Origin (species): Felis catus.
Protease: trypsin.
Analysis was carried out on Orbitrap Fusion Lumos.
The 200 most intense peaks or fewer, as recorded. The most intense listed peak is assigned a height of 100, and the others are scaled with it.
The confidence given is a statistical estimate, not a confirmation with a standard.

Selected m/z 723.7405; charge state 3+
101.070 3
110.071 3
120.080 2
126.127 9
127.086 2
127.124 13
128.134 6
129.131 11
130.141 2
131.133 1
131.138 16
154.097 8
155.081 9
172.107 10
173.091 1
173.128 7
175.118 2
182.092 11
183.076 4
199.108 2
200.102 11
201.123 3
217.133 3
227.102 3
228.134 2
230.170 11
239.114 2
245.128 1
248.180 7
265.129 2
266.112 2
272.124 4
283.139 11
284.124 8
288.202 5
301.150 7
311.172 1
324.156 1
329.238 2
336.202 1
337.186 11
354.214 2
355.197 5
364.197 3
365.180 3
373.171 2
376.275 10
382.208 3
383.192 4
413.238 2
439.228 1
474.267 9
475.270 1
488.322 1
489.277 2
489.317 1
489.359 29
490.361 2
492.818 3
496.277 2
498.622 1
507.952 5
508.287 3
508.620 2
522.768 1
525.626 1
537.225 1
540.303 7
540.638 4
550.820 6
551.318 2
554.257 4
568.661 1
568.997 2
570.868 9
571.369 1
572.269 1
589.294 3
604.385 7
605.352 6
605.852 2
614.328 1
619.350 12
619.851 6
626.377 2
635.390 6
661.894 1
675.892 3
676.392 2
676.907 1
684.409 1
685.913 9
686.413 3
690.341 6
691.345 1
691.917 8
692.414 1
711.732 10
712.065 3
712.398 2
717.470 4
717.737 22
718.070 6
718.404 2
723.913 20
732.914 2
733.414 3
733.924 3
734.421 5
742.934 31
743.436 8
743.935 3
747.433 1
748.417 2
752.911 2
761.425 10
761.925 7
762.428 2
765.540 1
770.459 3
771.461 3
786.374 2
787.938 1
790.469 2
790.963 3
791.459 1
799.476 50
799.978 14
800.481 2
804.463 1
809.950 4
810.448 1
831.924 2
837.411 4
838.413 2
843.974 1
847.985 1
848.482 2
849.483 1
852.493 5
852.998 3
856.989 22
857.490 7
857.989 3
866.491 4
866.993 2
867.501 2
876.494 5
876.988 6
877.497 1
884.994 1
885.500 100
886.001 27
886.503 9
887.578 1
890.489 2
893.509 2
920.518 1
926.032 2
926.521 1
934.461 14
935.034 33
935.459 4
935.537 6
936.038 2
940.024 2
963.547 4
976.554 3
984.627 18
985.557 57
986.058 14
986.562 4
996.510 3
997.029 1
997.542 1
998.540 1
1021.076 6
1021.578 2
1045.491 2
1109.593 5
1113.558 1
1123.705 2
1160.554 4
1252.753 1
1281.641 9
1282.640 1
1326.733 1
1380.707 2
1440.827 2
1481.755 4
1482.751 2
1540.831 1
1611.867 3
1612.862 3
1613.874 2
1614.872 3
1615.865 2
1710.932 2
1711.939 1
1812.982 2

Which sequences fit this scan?
QATVGDINTERPGLLDLK(+229.16), high

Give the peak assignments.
[(101.070, "a1"), (126.127, "tag reporter"), (127.086, "internal PG-CO"), (127.124, "tag reporter"), (128.134, "tag reporter"), (129.131, "tag reporter"), (130.141, "tag reporter"), (131.133, "tag reporter"), (131.138, "tag reporter"), (155.081, "internal PG"), (172.107, "a2"), (173.091, "internal AT"), (173.128, "internal TV-CO"), (182.092, "b2-H2O"), (183.076, "b2-NH3"), (200.102, "b2"), (201.123, "internal TV"), (228.134, "internal IN"), (230.170, "cleaved tag"), (272.124, "internal VGD"), (283.139, "b3-H2O"), (284.124, "b3-NH3"), (301.150, "b3"), (373.171, "internal TVGD"), (376.275, "y1"), (382.208, "b4-H2O"), (383.192, "b4-NH3"), (439.228, "b5-H2O"), (489.359, "y2"), (490.361, "y2 isotope"), (492.818, "y7++"), (496.277, "internal PGLLD"), (554.257, "b6-H2O"), (570.868, "y8++"), (571.369, "y8++ isotope"), (572.269, "b6"), (604.385, "y3"), (635.390, "y9++"), (676.907, "y10-H2O++"), (685.913, "y10++"), (686.413, "y10++ isotope"), (717.470, "y4"), (717.737, "precursor-H2O+++"), (718.070, "precursor-H2O+++ isotope"), (718.404, "precursor-H2O+++ 2nd isotope"), (734.421, "y11-NH3++"), (742.934, "y11++"), (743.436, "y11++ isotope"), (743.935, "y11++ 2nd isotope"), (790.469, "y12-H2O++"), (790.963, "y12-NH3++"), (791.459, "y12-NH3++ isotope"), (799.476, "y12++"), (799.978, "y12++ isotope"), (800.481, "y12++ 2nd isotope"), (831.924, "b16-H2O++"), (847.985, "y13-H2O++"), (848.482, "y13-NH3++"), (856.989, "y13++"), (857.490, "y13++ isotope"), (857.989, "y13++ 2nd isotope"), (876.494, "y14-H2O++"), (876.988, "y14-NH3++"), (877.497, "y14-NH3++ isotope"), (885.500, "y14++"), (886.001, "y14++ isotope"), (886.503, "y14++ 2nd isotope"), (887.578, "y6"), (926.032, "y15-H2O++"), (926.521, "y15-NH3++"), (935.034, "y15++"), (935.537, "y15++ isotope"), (936.038, "y15++ 2nd isotope"), (976.554, "y16-H2O++"), (984.627, "y7"), (985.557, "y16++"), (986.058, "y16++ isotope"), (986.562, "y16++ 2nd isotope"), (1021.076, "y17++"), (1021.578, "y17++ isotope"), (1123.705, "y8-NH3"), (1252.753, "y9-NH3")]

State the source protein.
Acyl-CoA-binding protein (REEP5, A0ABI7WN12), residues 124 to 141.

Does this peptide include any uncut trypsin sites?
Missed sites: 0.